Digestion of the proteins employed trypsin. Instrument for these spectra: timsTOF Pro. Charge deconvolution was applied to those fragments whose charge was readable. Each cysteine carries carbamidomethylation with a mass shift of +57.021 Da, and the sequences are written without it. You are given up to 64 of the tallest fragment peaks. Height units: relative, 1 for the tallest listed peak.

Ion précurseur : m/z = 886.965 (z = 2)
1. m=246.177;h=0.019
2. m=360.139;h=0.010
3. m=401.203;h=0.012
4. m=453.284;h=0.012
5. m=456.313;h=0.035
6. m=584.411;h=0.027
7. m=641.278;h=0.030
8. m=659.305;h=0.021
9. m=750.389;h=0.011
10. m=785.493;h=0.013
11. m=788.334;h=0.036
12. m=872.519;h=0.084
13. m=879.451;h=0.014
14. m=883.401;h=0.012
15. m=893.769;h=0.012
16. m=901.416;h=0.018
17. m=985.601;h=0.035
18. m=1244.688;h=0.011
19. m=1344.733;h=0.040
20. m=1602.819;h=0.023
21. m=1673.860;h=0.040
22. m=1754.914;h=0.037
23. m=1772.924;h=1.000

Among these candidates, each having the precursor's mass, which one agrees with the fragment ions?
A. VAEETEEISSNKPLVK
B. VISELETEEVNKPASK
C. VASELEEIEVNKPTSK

Option A: VAEETEEISSNKPLVK. The b and y ions that match come to 12 for A, 1 for B and 2 for C.

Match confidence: 99%
Peak labels:
  1772.92 precursor
  872.52 y8
  1344.73 y12
  1673.86 y15
  788.33 b7
  456.31 y4
  985.60 y9
  641.28 b6-H2O
  584.41 y5
  1602.82 y14
  659.31 b12++
  246.18 y2
  901.42 b8
  785.49 y7
  883.40 b8-H2O
  453.28 int(NKPL)
  360.14 int(EET)